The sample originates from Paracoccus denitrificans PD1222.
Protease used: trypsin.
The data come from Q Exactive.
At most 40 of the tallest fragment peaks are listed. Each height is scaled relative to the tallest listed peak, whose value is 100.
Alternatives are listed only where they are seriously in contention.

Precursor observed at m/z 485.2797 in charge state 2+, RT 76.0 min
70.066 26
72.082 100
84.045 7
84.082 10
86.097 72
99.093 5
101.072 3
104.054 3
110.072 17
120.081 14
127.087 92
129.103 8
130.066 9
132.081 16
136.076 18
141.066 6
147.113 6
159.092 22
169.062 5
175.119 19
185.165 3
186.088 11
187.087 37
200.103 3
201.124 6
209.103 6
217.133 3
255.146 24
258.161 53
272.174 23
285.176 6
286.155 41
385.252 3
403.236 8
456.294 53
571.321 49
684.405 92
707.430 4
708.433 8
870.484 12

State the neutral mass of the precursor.
With 1.00728 as the proton mass, (m/z − 1.00728) × 2 = 968.545 Da.

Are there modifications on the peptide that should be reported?
No, none.

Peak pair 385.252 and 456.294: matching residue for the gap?
Measured gap 71.042 versus residue mass 71.037: a match to alanine (A).

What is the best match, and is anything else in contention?
VWLDALPR (99%)

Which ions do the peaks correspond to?
y1: 175.119
y2: 272.174
y3: 385.252
y4: 456.294
y5: 571.321
y6: 684.405
y7: 870.484
b2: 286.155
y2-NH3: 255.146
a2: 258.161
Imm-P: 70.066
Imm-V: 72.082
Imm-L/I: 86.097
Imm-W: 159.092

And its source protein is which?
DUF2125 domain-containing protein (Pden_1407, A1B1W4), residues 212 to 219.